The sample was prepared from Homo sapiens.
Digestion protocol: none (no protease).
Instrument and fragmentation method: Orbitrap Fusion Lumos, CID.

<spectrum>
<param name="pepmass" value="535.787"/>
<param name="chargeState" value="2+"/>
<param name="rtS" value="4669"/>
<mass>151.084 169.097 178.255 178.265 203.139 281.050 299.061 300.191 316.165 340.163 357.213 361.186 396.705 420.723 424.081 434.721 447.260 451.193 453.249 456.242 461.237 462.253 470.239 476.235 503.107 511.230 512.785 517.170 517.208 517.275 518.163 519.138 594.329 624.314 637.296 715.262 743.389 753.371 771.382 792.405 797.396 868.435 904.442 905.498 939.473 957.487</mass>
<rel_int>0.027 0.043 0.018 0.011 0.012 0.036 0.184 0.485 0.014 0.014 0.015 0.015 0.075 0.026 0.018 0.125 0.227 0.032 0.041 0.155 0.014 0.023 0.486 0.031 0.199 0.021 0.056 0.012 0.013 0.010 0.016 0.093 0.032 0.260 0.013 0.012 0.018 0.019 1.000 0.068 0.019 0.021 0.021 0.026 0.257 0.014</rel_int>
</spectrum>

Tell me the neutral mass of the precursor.
1069.559 Da = 2 × (m/z − 1.00728).

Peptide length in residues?
9 residues long.

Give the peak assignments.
[(771.382, "b_6+"), (470.239, "b_8++"), (300.191, "y_3+"), (624.314, "b_5+"), (939.473, "b_8+"), (447.260, "y_4+"), (434.721, "b_7++"), (169.097, "internal PA"), (453.249, "y_8-H2O++"), (462.253, "y_8++"), (868.435, "b_7+"), (511.230, "b_4+"), (753.371, "b_6-H2O+"), (743.389, "a_6+"), (461.237, "b_8-H2O++"), (316.165, "internal FPA"), (203.139, "y_2+")]

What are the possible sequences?
FPEHIFPAL
Conf.: 99%

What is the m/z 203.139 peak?
m/z 203.139, ion y_2+, the last 2 residues (AL), charge 1+.